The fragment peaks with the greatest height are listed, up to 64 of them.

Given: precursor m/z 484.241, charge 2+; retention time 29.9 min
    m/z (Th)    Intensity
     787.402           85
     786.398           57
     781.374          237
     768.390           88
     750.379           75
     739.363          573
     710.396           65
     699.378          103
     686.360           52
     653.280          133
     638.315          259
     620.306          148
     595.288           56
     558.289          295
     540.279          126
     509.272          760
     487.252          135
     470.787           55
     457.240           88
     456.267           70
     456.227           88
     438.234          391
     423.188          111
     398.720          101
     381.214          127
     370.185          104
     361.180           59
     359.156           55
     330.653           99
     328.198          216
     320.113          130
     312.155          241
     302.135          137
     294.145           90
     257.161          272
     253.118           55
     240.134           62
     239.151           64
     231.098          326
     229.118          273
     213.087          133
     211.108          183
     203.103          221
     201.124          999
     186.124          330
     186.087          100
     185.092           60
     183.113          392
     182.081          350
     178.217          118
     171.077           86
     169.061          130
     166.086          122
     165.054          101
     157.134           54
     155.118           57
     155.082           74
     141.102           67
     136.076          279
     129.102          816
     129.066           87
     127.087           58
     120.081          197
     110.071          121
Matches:
1. EVTEAGKAY (99%)
Protein: Stalled ribosome sensor GCN1 (GCN1, Q92616); Protein positions: 629-637; Observed mass: 966.467 Da; Order not fixed by the main ion series: E1-V2
Peaks accounted for:
ion	m/z
internal-AG	129.066
Imm-Y	136.076
y1	182.081
internal-GK	186.124
a2	201.124
internal-TE-CO	203.103
b2-H2O	211.108
internal-TE-H2O	213.087
b2	229.118
internal-TE	231.098
y2	253.118
internal-AGK	257.161
internal-TEA	302.135
b3-H2O	312.155
internal-AGKA	328.198
internal-TEAG	359.156
y7-H2O++	361.180
y7++	370.185
y3	381.214
y4	438.234
y5	509.272
y6-H2O	620.306
y6	638.315
y7	739.363
b8-H2O	768.390
b8	786.398

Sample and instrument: Sample from Homo sapiens. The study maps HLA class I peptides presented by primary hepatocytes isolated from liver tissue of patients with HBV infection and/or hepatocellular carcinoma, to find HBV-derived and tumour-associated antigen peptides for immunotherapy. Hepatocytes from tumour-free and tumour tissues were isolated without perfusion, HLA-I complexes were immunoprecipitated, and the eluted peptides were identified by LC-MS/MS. No enzymatic digestion preceded the measurement of these peptides. Measured on Orbitrap Fusion Lumos (HCD).